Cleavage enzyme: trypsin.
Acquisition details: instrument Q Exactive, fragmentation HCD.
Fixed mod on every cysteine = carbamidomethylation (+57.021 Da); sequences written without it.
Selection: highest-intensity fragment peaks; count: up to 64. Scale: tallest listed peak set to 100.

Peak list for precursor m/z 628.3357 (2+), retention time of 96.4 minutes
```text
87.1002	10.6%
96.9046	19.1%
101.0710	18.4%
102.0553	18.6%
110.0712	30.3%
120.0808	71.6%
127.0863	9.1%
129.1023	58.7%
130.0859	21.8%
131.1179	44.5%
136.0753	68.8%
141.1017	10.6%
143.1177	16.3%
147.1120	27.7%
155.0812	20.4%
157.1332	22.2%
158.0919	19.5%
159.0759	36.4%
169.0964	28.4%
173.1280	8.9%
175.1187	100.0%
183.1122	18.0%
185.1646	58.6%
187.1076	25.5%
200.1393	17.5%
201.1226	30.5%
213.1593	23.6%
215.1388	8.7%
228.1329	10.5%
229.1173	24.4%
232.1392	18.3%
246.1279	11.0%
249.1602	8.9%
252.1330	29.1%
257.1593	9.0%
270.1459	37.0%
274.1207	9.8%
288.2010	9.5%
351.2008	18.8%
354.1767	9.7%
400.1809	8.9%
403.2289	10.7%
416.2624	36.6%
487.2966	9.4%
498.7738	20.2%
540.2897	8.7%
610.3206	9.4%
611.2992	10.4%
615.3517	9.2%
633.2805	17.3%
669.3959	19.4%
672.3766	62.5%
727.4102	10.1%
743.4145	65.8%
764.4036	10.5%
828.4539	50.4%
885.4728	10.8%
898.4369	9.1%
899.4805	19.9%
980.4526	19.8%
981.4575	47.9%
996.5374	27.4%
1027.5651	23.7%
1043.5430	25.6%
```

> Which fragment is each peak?
175.1187 (y(1) +R); 232.1392 (y(2) +G); 416.2624 (y(4) +AL); 727.4102 (y(7) +VPD); 828.4539 (y(8) +T); 899.4805 (y(9) +A); 996.5374 (y(10) +P); 498.7738 (y(10)^2); 159.0759 (b(2) +SA); 158.0919 (y(1)-NH3); 540.2897 (y(11)-H2O^2); 610.3206 (b(7)-H2O); 252.1330 (int ATP-H2O); 270.1459 (int ATP)

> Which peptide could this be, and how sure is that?
* SATPATVPDALGR (confidence 0.99)

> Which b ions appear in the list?
b2.